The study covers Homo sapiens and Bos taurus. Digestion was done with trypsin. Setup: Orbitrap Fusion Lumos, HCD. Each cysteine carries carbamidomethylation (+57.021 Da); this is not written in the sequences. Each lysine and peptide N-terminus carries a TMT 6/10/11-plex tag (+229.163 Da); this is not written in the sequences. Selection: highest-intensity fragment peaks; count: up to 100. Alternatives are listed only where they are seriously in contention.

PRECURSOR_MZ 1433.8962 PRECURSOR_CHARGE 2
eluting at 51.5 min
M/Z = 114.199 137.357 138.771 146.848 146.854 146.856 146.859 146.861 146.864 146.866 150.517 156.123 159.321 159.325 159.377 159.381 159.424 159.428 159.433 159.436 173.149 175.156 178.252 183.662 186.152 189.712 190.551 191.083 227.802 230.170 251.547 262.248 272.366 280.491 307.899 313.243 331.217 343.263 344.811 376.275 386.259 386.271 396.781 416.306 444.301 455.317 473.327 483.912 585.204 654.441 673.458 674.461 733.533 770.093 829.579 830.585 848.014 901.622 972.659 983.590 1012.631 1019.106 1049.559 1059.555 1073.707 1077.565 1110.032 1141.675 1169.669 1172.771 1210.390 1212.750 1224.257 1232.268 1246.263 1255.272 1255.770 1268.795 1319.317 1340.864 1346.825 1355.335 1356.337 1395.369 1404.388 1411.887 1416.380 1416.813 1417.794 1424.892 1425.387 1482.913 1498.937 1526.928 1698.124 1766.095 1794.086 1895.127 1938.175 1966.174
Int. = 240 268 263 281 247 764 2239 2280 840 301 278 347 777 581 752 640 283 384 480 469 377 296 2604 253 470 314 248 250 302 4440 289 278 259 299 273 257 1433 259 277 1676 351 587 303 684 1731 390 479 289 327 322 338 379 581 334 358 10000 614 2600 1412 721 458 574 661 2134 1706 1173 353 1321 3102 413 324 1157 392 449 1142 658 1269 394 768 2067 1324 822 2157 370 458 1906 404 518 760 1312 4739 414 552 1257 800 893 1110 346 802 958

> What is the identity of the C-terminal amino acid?
That is lysine (K).

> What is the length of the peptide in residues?
18 residues long.

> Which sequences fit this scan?
TIPITREEKPAVTAAPKK, secure, 99%

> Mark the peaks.
230.170 [tag ion], 331.217 [b1], 376.275 [y1], 416.306 [a2], 444.301 [b2], 455.317 [int KP], 654.441 [b4], 733.533 [y2], 830.585 [y3], 848.014 [b11²⁺], 901.622 [y4], 972.659 [y5], 983.590 [b14²⁺], 1019.106 [b15²⁺], 1073.707 [y6], 1141.675 [a8], 1169.669 [b8], 1172.771 [y7], 1246.263 [b17²⁺], 1268.795 [y17²⁺], 1340.864 [y9], 1424.892 [p-H2O²⁺], 1425.387 [p-NH3²⁺], 1498.937 [a9], 1526.928 [b9], 1698.124 [y10], 1766.095 [a12], 1794.086 [b12], 1895.127 [b13], 1938.175 [a14], 1966.174 [b14]

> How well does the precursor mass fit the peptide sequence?
Error -1.7 ppm vs. calculated m/z 1433.8986.

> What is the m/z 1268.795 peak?
It is y17²⁺ at m/z 1268.795: the last 17 residues (IPITREEKPAVTAAPKK), charge 2+.

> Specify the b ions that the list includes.
b1, b2, b4, b8, b9, b11, b12, b13, b14, b15 and b17.